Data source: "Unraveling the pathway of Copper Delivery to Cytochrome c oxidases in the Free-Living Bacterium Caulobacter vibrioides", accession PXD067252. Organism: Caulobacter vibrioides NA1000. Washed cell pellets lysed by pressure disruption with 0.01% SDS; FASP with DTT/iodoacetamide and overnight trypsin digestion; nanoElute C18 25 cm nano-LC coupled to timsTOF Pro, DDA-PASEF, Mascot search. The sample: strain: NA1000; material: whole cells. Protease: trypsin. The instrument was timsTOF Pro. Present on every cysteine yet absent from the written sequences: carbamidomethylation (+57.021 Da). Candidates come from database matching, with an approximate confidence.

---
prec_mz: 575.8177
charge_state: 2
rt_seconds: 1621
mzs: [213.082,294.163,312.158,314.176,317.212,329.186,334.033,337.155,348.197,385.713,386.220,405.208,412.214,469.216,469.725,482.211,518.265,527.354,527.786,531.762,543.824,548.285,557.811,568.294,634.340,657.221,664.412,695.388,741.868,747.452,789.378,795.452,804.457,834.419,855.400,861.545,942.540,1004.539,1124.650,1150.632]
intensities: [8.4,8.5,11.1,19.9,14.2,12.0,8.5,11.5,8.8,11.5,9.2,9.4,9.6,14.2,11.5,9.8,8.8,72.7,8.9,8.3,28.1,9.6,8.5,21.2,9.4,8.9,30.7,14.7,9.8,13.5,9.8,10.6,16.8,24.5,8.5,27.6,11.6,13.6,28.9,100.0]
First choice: PEIM(ox)HPLVAK, probability 70%; other, probability 30%
Measured neutral mass: 1149.621 Da
Annotated peaks:
469.216: b(4)-H2O
527.354: y(5)
664.412: y(6)
747.452: y(7)-CH4SO
834.419: b(7)
1004.539: b(9)
1150.632: precursor